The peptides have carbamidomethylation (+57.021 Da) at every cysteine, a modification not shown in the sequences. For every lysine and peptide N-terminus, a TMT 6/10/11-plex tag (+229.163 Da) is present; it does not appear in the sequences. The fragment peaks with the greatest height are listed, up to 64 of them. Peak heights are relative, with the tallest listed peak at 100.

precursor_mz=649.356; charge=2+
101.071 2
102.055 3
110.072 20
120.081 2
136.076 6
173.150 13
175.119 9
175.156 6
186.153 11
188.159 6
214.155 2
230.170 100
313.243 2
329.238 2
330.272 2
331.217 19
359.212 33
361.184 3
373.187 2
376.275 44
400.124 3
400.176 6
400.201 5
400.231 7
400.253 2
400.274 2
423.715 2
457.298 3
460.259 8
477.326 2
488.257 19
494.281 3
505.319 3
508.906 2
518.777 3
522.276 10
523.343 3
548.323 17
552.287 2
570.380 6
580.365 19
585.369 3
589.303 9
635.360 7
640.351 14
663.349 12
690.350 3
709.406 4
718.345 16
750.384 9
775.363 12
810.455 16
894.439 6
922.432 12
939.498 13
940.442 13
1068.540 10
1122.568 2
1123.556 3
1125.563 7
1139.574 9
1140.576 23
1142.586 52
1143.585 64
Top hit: EETEGFK - 0.99
Modified residues: only the fixed ones
Share of listed intensity explained: 48%
Bond coverage: 6 of 6
Protein match: Parafibromin (Cdc73, Q4V8C8)
Taxon: Rattus norvegicus
Residues the ladder does not order: none
Peak assignments:
376.275 → y1 +K
523.343 → y2 +F
580.365 → y3 +G
709.406 → y4 +E
810.455 → y5 +T
939.498 → y6 +E
359.212 → b1 +E
488.257 → b2 +E
589.303 → b3 +T
718.345 → b4 +E
775.363 → b5 +G
922.432 → b6 +F
331.217 → a1
460.259 → a2
690.350 → a4
894.439 → a6
640.351 → prec-18^2+
102.055 → Imm-E
120.081 → Imm-F
230.170 → cleaved tag

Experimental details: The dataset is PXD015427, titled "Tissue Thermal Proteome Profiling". The analysed material came from Rattus norvegicus. Proteins were digested with trypsin. Instrument used: Q Exactive. Fragmentation used: HCD.